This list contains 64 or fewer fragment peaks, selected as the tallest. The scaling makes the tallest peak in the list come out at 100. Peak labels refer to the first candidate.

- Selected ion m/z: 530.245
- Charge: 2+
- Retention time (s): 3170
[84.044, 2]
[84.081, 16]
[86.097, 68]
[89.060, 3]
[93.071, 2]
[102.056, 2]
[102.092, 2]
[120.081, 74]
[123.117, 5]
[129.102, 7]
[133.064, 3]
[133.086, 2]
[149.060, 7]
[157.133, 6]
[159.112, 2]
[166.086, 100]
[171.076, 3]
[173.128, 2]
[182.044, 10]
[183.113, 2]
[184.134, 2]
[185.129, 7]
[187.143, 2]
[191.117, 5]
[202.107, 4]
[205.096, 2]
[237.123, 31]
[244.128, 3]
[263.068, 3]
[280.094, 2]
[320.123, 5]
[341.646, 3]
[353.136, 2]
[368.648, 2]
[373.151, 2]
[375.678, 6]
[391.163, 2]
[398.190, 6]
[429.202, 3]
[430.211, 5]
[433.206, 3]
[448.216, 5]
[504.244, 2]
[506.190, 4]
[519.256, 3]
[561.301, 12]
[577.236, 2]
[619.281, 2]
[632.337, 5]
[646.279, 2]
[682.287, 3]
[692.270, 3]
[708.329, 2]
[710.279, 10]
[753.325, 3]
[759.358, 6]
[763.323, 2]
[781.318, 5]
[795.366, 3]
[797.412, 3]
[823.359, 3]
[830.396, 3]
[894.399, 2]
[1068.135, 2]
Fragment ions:
| m/z | ion |
|---|---|
| 84.081 | imm K-NH3 |
| 86.097 | imm L/I |
| 120.081 | imm F |
| 157.133 | internal LA-CO |
| 166.086 | y(1) |
| 185.129 | internal LA |
| 205.096 | internal GF |
| 237.123 | y(2) |
| 244.128 | internal KD |
| 263.068 | b(2) |
| 320.123 | internal DGF |
| 373.151 | b(3)-H2O |
| 391.163 | b(3) |
| 433.206 | internal DGFL |
| 448.216 | internal KDGF |
| 506.190 | b(4) |
| 646.279 | b(6)-CH4SO |
| 682.287 | a(6) |
| 692.270 | b(6)-H2O |
| 710.279 | b(6) |
| 795.366 | a(7) |
| 797.412 | y(7) |
| 823.359 | b(7) |
| 830.396 | b(8)-CH4SO |
| 894.399 | b(8) |
ID: DM[Oxidation]KDGFLAF - 99%
Modified residues: oxidation on M2; Molecular formula: C48H70N10O15S; Calculated mass: 1058.4743 Da; Explained intensity: 72%; Cleavages seen: 6 of 8; From protein: Trafficking protein particle complex subunit 1 (TRAPPC1, Q9Y5R8); Position in protein: 56-64; Neutral mass: 1058.475 Da; Residues whose order the peaks leave open: D1-M2, G5-F6

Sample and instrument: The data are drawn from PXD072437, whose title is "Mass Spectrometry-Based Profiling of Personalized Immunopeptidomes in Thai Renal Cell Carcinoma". organism=Homo sapiens. Sample conditions: material: kidney tumour tissue; clinical group: renal cell carcinoma; extract: HLA class I immunopeptides (W6/32 immunoprecipitation); fraction: 7. Enzyme: none (no digestion step). The mass spectrometer used for acquisition was Q Exactive HF.